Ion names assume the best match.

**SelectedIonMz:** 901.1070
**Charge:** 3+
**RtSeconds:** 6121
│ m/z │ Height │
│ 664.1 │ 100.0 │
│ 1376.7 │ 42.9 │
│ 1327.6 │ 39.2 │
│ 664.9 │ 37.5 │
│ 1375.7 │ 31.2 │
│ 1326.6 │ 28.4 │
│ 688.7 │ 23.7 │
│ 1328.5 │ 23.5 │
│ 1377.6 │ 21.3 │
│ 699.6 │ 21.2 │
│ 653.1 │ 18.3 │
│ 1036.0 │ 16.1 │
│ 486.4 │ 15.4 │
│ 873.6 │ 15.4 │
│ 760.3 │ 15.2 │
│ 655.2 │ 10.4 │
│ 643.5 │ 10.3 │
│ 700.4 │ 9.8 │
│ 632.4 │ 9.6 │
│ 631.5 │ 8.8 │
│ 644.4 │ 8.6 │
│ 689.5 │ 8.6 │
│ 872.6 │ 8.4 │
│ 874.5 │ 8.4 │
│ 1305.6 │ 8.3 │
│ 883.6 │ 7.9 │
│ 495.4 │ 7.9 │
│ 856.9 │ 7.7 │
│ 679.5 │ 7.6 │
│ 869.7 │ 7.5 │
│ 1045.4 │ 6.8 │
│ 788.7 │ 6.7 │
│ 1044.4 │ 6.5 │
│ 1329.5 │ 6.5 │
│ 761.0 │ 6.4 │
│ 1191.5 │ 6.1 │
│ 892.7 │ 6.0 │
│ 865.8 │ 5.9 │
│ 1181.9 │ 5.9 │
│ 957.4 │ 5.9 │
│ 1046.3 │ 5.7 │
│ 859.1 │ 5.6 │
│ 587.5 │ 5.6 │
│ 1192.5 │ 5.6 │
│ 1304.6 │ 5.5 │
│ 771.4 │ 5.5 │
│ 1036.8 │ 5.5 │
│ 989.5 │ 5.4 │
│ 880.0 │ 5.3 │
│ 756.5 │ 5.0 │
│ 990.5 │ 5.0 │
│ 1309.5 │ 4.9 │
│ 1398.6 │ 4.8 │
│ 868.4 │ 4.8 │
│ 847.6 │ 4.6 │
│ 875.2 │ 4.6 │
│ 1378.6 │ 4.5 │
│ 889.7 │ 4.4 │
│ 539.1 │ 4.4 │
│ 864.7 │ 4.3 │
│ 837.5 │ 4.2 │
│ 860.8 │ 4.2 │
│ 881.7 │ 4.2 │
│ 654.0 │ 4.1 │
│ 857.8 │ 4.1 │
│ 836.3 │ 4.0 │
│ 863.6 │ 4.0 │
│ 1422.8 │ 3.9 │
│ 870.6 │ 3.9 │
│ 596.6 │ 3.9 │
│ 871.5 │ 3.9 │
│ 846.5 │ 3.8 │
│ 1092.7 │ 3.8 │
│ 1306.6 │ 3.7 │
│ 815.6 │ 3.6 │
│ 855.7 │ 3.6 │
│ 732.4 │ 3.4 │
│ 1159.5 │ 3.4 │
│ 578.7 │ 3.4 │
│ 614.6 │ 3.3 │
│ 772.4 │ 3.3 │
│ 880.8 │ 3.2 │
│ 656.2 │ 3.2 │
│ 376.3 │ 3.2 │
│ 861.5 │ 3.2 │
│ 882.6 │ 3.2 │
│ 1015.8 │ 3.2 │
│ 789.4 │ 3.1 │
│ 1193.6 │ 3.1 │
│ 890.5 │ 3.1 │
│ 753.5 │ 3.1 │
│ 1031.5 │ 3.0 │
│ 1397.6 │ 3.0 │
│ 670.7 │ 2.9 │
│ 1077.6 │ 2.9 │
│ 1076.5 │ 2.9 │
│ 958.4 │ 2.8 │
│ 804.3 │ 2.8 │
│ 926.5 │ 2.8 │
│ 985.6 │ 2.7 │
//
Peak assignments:
- y1 +K[+229.1629], 376.3
- y4 +DDM[+15.9949], 753.5
- y6 +GM[+15.9949], 957.4
- y7 +S, 1044.4
- y10 +PGQ, 1326.6
- y10++, 664.1
- y11 +A, 1397.6
- y11++, 699.6
- y14++ +SDL, 856.9
- y18++, 1036.0
- b5, 631.5
- b6 +T, 732.4
- b7 +G, 789.4
- b9 +TV, 989.5
- b10 +S, 1076.5
- b11 +D, 1191.5
- b12 +L, 1304.6
- b12++, 653.1
- b13 +A, 1375.7
- b13++, 688.7
- b7-H2O, 771.4
- b7-H2O 13C, 772.4
- y6 13C, 958.4
- b11 13C, 1192.5
Candidate: [+229.1629]-VSGSATGTVSDLAPGQSGM[+15.9949]DDM[+15.9949]K[+229.1629]
Confidence: firm, 99%
Alternative assignments: none
Mods: a TMT 6/10/11-plex tag on the N-terminus, oxidation on M19, oxidation on M22 and a TMT 6/10/11-plex tag on K23
Elemental formula: C104[13C]8H187N27[15N]2O43S2
Intensity explained: 36%
Source protein: Pre-mRNA-splicing factor SYF1 (Xab2, Q9DCD2)
Location: 748-770
Protein's organism: Mus musculus
Observed mass: 2700.299 Da

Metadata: The sample material stems from Mus musculus. Proteins were subjected to digestion with trypsin. Fragmentation was carried out by CID, with Orbitrap Fusion Lumos as the instrument. The fragment scans are low resolution (about ±0.5 m/z).